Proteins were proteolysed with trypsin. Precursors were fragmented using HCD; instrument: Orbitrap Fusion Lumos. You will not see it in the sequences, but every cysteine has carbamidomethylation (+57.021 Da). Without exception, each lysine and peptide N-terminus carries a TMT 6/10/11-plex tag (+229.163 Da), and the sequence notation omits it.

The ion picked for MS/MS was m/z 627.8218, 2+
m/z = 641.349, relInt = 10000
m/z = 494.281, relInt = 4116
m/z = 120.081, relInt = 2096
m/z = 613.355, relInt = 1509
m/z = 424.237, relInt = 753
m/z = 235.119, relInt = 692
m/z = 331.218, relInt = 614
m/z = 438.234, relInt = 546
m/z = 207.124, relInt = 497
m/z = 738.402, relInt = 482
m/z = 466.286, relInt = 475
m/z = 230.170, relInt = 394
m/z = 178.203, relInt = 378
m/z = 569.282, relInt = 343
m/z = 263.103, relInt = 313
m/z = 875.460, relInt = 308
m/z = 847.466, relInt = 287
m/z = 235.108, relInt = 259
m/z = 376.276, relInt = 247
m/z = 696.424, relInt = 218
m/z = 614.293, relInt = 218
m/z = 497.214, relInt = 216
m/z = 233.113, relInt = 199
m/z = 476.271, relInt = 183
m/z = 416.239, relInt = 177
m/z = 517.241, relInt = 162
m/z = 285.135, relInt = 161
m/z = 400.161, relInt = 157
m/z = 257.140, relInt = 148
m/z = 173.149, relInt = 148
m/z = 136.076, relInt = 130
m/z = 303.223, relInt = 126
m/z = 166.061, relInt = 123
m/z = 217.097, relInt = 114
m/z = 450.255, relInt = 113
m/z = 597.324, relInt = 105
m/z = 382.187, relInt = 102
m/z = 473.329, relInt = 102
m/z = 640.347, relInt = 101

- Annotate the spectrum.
  - imm(F), 120.08
- imm(Y), 136.08
- internal-PH-CO, 207.12
- tag ion, 230.17
- y2, 233.11
- internal-FD-CO, 235.11
- internal-PH, 235.12
- internal-HF-CO, 257.14
- internal-FD, 263.10
- internal-HF, 285.14
- a1, 303.22
- b1, 331.22
- internal-FPH, 382.19
- internal-HFD, 400.16
- b5^2, 438.23
- a2, 466.29
- b2-H2O, 476.27
- b2, 494.28
- internal-PHFD, 497.21
- y4, 517.24
- b7^2, 569.28
- a3, 613.36
- y5, 614.29
- b3, 641.35
- b4, 738.40
- a5, 847.47
- b5, 875.46

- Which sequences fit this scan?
    TYFPHFDV [high]

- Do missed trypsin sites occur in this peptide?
  None present.

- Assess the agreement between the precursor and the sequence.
  Calculation gives m/z 627.8215, hence an error of +0.5 ppm.

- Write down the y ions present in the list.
  y2, y4 and y5.

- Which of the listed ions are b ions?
  b1, b2, b3, b4, b5 and b7.